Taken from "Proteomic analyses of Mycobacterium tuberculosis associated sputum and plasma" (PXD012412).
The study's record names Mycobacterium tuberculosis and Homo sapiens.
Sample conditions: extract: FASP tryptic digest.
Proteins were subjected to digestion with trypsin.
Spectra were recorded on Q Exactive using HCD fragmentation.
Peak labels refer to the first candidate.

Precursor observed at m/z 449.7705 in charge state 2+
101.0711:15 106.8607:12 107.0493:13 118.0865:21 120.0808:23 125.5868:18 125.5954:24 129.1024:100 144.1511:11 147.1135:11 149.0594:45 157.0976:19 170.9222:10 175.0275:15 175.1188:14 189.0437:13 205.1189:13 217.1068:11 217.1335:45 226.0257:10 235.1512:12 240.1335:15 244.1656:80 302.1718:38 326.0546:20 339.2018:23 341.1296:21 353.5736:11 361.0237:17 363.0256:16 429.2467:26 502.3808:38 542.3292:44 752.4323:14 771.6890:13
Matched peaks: 147.1135 y1, 244.1656 y2, 240.1335 b2, 339.2018 b3, 752.4323 b7, 129.1024 y1-H2O, 542.3292 y5-H2O
Interpretation: [Carbamyl]-VPVSKTPK (confidence 0.85) / something else (confidence 0.15)
Molecular formula: C40H71N11O12; Error: -2.1 ppm; Protein match: Probable helicase senataxin (SETX, Q7Z333); Position in protein: 1236-1243